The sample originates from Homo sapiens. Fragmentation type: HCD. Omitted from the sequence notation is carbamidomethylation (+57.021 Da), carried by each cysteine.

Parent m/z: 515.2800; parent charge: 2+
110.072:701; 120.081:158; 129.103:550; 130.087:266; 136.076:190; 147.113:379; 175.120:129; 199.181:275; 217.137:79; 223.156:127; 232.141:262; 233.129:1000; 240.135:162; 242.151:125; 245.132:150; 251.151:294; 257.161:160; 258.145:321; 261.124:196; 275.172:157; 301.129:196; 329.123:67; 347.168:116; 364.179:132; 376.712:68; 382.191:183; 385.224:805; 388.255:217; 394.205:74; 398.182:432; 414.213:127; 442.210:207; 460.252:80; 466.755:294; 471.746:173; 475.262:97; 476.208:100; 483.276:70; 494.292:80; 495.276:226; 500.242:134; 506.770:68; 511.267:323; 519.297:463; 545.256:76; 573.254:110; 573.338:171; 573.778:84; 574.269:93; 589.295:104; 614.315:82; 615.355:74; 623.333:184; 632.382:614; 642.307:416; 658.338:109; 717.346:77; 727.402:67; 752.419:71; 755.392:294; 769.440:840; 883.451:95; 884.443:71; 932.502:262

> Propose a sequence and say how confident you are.
PYHLMLQK [very strong, 99%]

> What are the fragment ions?
y1: 147.113
y2: 275.172
y3: 388.255
y4: 519.297
y5: 632.382
y6: 769.440
y6++: 385.224
y7: 932.502
y7++: 466.755
b2: 261.124
b3: 398.182
b4: 511.267
b5: 642.307
b6: 755.392
b7: 883.451
y1-H2O: 129.103
y1-NH3: 130.087
y2-H2O: 257.161
y2-NH3: 258.145
y5-NH3: 615.355
y6-NH3: 752.419
y6-NH3++: 376.712
a2: 233.129
a5: 614.315
a6: 727.402
precursor-NH3++: 506.770
internal LM-CO: 217.137
internal HL-CO: 223.156
internal LQ: 242.151
internal LM: 245.132
internal HL: 251.151
internal YH: 301.129
internal HLM: 382.191
internal YHL: 414.213
internal HLML: 495.276
internal YHLM: 545.256
immonium H: 110.072
immonium Y: 136.076

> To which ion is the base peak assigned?
m/z 233.129 is a2: the first 2 residues (PY), charge 1+, minus CO.

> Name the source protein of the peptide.
E3 ubiquitin-protein ligase HUWE1 (HUWE1, Q7Z6Z7), residues 1149 to 1156.